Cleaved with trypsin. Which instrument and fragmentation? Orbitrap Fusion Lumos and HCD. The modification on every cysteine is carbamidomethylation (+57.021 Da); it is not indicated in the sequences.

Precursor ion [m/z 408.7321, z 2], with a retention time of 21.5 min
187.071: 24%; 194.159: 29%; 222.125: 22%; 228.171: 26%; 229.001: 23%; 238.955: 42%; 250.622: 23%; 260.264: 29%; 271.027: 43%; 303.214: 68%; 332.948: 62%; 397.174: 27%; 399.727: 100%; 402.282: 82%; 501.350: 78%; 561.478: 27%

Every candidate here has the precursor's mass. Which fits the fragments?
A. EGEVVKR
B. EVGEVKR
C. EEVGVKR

(A)

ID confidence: 98%
Assignments: 303.214 = y2 +KR, 402.282 = y3 +V, 501.350 = y4 +V, 187.071 = b2 +EG, 397.174 = b4-H2O, 399.727 = precursor-H2O++, 228.171 = int(VK)